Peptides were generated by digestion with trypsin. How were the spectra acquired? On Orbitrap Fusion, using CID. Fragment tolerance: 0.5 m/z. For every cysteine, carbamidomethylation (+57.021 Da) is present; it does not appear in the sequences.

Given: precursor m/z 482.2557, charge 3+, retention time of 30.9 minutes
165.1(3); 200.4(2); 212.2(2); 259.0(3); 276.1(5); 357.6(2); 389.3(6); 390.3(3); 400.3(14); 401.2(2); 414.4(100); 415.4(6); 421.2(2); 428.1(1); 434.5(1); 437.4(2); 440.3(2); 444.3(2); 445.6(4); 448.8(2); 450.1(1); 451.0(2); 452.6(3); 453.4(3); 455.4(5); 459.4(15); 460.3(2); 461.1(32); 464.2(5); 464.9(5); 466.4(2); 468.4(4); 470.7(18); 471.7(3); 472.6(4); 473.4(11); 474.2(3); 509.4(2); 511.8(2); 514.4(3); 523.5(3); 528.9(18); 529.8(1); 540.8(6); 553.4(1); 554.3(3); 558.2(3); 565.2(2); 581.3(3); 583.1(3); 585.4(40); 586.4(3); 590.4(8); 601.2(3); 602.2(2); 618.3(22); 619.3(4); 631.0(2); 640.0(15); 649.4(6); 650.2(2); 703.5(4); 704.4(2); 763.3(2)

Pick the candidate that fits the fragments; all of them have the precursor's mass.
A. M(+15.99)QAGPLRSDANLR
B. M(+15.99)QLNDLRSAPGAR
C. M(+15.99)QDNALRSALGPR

M(+15.99)QLNDLRSAPGAR (B).

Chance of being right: 99%
What each peak is:
276.1,b2
389.3,b3
400.3,y4
401.2,y4 isotope
414.4,y8^2
444.3,b7^2
528.9,y10^2
558.2,y6
585.4,y11^2
590.4,a5
601.2,b5-17
602.2,b5-17 isotope
618.3,b5
619.3,b5 isotope
649.4,y12^2